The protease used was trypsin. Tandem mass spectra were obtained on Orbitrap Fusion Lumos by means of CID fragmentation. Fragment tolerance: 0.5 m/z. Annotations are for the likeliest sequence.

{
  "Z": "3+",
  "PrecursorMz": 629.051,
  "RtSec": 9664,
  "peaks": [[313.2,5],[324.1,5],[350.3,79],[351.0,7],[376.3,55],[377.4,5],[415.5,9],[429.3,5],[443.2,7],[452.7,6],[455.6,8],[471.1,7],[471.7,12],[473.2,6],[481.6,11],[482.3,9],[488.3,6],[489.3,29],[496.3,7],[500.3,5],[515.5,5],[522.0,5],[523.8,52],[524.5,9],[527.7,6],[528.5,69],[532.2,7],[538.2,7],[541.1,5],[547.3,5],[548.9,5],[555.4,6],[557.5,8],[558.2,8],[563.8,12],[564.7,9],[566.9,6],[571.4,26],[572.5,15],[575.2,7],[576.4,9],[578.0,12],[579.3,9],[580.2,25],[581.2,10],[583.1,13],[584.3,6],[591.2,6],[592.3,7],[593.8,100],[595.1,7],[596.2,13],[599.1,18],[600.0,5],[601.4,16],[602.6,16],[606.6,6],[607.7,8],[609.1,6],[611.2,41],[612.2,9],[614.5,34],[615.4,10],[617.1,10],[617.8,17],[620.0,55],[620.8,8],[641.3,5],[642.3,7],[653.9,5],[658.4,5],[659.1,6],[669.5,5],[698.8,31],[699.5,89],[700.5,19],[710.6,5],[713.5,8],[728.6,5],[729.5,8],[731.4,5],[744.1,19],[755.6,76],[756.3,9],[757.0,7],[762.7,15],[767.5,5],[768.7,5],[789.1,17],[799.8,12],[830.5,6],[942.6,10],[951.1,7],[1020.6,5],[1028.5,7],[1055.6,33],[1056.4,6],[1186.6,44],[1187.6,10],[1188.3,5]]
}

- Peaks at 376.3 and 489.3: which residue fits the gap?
  The gap equals 113.0 and corresponds to leucine or isoleucine (L/I), which has a residue mass of 113.1.

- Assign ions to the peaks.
  376.3: y1
489.3: y2
602.6: y3
699.5: y4
350.3: y4^2+
830.5: y5
942.6: b6
471.7: b6^2+
1055.6: b7
528.5: b7^2+
1186.6: b8
593.8: b8^2+
642.3: b9^2+
698.8: b10^2+
755.6: b11^2+
377.4: y1 iso1
700.5: y4 iso1
1187.6: b8 iso1

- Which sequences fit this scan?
  - (+229.16)-LQWGDILMPLLK(+229.16), probability 99%

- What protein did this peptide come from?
  Glucoside xylosyltransferase 1 (GXYLT1, Q4G148), residues 296 to 307.

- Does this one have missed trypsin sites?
  The peptide contains none.